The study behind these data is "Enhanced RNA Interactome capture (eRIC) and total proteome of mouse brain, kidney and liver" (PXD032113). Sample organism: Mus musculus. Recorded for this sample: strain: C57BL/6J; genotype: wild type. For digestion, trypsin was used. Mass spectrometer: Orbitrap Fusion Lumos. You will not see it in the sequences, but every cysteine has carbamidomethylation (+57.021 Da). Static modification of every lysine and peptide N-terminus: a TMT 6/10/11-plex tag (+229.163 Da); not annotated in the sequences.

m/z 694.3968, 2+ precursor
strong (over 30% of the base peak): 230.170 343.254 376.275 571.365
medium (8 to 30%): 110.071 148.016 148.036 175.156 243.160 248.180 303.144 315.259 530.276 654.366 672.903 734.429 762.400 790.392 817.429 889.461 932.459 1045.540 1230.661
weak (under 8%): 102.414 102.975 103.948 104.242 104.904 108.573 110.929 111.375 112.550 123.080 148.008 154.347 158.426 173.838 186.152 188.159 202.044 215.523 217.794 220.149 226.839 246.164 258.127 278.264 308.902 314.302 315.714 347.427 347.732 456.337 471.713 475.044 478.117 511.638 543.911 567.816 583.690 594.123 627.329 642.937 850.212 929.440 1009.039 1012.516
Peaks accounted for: {"230.170": "whole tag", "571.365": "b3", "376.275": "y1", "343.254": "b1", "315.259": "a1", "817.429": "y4", "654.366": "y3", "1045.540": "y6", "932.459": "y5", "734.429": "b4", "1012.516": "b6", "456.337": "b2"}
Best hit: LLDYYDK - 98%
PTMs: only the fixed ones
Matched intensity: 46%
Bond coverage: 5 of 6
Protein match: Malonate--CoA ligase ACSF3, mitochondrial (Acsf3, Q3URE1)
Position in protein: 300-306
Species: Mus musculus
Order taken from the database: Y5-D6